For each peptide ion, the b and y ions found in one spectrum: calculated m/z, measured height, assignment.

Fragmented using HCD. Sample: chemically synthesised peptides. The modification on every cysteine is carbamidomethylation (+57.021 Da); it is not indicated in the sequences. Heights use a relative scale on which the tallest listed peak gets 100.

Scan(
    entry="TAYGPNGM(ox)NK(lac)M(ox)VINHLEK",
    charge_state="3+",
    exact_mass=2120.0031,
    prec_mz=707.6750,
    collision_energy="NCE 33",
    data={173.092: (100, "b2"), 640.341: (74, "y5"), 753.425: (68, "y6"), 852.494: (54, "y7"), 893.435: (43, "y15²⁺"), 999.529: (38, "y8"), 526.298: (37, "y4"), 389.239: (34, "y3"), 147.113: (33, "y1"), 864.924: (30, "y14²⁺"), 276.155: (24, "y2"), 759.376: (19, "y12²⁺"), 336.155: (14, "b3"), 974.966: (13, "y16²⁺"), 1313.688: (11, "y10"), 1199.645: (10, "y9"), 393.177: (10, "b4"), 816.398: (9, "y13²⁺"), 600.326: (6, "y9²⁺"), 1517.745: (6, "y12"), 657.348: (6, "y10²⁺"), 730.865: (5, "y11²⁺"), 377.216: (4, "y6²⁺"), 426.751: (3, "y7²⁺"), 922.372: (3, "b9"), 500.268: (3, "y8²⁺"), 561.748: (3, "b10²⁺"), 1122.488: (2, "b10"), 320.674: (2, "y5²⁺"), 1631.788: (2, "y13"), 263.653: (2, "y4²⁺")}
)

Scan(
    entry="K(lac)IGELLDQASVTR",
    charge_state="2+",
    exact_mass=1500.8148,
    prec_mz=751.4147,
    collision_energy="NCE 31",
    data={1188.622: (100, "y11"), 776.390: (49, "y7"), 175.119: (35, "y1"), 314.207: (33, "b2"), 889.474: (33, "y8"), 1301.706: (25, "y12"), 1002.558: (24, "y9"), 661.363: (18, "y6"), 371.229: (17, "b3"), 564.301: (16, "b10²⁺"), 445.241: (12, "y8²⁺"), 533.304: (11, "y5"), 276.167: (10, "y2"), 1131.600: (7, "y10"), 841.467: (6, "b7"), 969.525: (3, "b8"), 613.356: (1, "b5")}
)

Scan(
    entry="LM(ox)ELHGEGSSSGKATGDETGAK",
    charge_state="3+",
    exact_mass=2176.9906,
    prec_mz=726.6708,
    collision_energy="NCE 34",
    data={849.395: (100, "y9"), 838.380: (61, "y18²⁺"), 778.358: (53, "y8"), 769.850: (44, "y17²⁺"), 390.169: (38, "b3"), 959.443: (36, "y20²⁺"), 261.127: (29, "b2"), 677.310: (28, "y7"), 376.219: (26, "y4"), 1201.515: (22, "b12"), 505.262: (22, "y5"), 147.113: (19, "y1"), 275.171: (18, "y3"), 826.376: (16, "b7"), 604.791: (15, "y13²⁺")}
)

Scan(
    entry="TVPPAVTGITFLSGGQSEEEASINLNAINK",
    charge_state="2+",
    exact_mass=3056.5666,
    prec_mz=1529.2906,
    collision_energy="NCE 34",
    data={786.447: (100, "y7"), 261.156: (97, "y2"), 466.266: (79, "b5"), 559.320: (66, "y5"), 445.277: (53, "y4"), 374.240: (39, "y3"), 672.404: (37, "y6"), 201.123: (33, "b2"), 986.563: (31, "y9"), 1057.600: (25, "y10"), 1084.604: (25, "b11"), 899.531: (24, "y8"), 565.334: (16, "b6"), 1429.233: (13, "y28²⁺"), 1773.861: (12, "y17"), 1186.643: (12, "y11"), 1716.840: (11, "y16"), 1315.685: (11, "y12"), 836.488: (10, "b9"), 1860.893: (10, "y18"), 1531.760: (9, "y14"), 298.176: (7, "b3"), 147.113: (7, "y1"), 395.229: (6, "b4")}
)